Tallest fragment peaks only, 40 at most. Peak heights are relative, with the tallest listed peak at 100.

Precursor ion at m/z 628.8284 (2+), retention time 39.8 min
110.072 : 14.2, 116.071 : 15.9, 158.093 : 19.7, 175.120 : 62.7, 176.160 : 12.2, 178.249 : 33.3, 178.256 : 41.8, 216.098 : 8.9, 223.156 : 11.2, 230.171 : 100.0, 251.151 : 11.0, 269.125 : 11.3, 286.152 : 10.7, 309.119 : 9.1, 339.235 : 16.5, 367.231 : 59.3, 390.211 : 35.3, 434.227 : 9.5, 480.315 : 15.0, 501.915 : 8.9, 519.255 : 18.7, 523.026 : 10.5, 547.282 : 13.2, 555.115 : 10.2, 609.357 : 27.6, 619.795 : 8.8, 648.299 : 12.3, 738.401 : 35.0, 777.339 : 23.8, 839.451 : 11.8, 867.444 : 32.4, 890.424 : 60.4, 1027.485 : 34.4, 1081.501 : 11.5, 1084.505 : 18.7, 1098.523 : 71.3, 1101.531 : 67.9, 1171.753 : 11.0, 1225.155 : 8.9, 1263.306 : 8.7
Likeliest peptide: (tmt)-HLEEESQR (99%)
Modifications: a TMT 6/10/11-plex tag on the N-terminus | Formula: C49[13C]4H86N15[15N]O19 | Theoretical neutral mass: 1255.6360 Da | Error: +5.0 ppm | Intensity explained: 57% | Bond coverage: 6 of 7 | From protein: Methyl-accepting chemotaxis sensory transducer (Dhaf_3136, B8G098) | Species: Desulfitobacterium hafniense | Measured neutral mass: 1255.642 Da | Residues whose order the peaks leave open: S6-Q7
Marked peaks: intact tag 230.17, y1 175.12, y7 890.42, b1 367.23, y3 390.21, b4 738.40, b5 867.44, b3 609.36, y6 777.34, y1-NH3 158.09, y4 519.26, a1 339.24, b2 480.32, Imm-H 110.07, y5 648.30, a5 839.45, y2-NH3 286.15, b5²⁺ 434.23, SQ internal 216.10

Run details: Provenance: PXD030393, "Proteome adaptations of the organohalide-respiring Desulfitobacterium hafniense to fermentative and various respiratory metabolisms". Taxon: Desulfitobacterium hafniense DCB-2. Experimental condition: strain: DCB-2; material: cells; extract: OFF-Gel peptide fraction; fraction: 01. Proteolysis was carried out with trypsin. Data were collected with HCD fragmentation on Orbitrap Fusion Lumos.